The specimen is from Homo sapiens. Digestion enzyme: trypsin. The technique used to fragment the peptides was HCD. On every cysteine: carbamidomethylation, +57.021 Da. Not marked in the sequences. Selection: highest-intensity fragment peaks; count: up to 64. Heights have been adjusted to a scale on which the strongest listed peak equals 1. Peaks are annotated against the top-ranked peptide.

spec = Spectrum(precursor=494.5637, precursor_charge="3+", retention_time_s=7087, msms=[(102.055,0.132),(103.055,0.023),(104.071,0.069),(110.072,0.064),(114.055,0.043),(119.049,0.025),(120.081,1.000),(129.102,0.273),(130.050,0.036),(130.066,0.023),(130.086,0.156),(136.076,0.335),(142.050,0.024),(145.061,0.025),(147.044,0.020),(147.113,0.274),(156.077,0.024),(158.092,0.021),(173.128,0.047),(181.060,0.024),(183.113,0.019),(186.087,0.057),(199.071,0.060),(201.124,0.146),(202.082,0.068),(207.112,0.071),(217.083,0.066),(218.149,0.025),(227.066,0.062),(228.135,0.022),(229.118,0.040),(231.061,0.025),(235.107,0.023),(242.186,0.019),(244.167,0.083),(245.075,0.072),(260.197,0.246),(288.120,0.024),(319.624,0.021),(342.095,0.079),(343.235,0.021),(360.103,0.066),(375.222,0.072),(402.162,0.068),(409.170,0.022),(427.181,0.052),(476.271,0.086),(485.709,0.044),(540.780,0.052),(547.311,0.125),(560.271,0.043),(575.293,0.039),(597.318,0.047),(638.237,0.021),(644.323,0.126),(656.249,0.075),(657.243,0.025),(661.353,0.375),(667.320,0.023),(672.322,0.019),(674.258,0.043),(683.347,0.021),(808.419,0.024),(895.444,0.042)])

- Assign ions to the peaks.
  * 102.06 = a1
* 120.08 = immonium F
* 129.10 = y1-18
* 130.09 = y1-17
* 147.11 = y1
* 158.09 = int. NA-28
* 186.09 = int. NA
* 201.12 = int. DL-28
* 202.08 = int. NS
* 207.11 = int. SF-28
* 217.08 = a2
* 227.07 = b2-18
* 228.14 = int. LN
* 229.12 = int. DL
* 231.06 = int. DD
* 235.11 = int. SF
* 242.19 = y2-18
* 245.08 = b2
* 260.20 = y2
* 288.12 = int. ATD
* 342.10 = b3-18
* 360.10 = b3
* 375.22 = y3
* 402.16 = int. NATD
* 476.27 = y4
* 547.31 = y5
* 644.32 = y6-17
* 656.25 = b6-18
* 657.24 = b6-17
* 661.35 = y6
* 674.26 = b6
* 808.42 = y7
* 895.44 = y8

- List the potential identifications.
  {"EDDLNSFNATDLK": "very high, 99%"}

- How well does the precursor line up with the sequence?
  The computed m/z is 494.5633; the error is therefore +0.7 ppm.